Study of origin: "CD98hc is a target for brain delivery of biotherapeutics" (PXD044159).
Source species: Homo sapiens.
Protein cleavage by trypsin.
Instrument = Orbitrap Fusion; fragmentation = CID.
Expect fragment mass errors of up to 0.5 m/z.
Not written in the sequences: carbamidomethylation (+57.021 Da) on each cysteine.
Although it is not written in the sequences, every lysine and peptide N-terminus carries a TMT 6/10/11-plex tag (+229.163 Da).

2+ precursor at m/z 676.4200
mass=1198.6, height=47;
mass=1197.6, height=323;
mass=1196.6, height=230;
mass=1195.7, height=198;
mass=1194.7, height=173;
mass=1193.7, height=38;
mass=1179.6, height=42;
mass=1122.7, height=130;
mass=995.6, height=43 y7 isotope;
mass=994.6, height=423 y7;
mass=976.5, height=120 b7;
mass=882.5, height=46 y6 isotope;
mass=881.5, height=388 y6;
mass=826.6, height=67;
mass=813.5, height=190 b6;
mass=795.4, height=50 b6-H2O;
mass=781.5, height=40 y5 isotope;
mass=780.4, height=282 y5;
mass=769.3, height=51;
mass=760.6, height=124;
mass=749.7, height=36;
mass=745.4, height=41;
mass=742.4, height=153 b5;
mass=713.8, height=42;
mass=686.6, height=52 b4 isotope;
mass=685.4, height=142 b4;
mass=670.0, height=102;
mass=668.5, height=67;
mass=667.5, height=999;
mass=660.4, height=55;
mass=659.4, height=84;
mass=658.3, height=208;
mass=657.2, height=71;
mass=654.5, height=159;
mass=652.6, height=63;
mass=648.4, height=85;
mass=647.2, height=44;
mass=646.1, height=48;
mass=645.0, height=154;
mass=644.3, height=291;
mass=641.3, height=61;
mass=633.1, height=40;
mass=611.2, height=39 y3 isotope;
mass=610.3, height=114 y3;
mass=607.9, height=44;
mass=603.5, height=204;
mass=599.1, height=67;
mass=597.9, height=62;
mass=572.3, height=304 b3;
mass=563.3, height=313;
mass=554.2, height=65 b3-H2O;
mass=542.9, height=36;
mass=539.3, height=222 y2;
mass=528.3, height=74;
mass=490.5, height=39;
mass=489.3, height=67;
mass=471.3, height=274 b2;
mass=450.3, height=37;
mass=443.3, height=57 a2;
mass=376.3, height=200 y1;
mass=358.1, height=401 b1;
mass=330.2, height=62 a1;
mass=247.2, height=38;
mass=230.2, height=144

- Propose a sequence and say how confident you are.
  QLTLGAYK, very high

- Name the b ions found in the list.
  b1, b2, b3, b4, b5, b6 and b7.

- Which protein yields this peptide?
  YEATS domain-containing protein 4 (YEATS4, O95619), residues 160 to 167.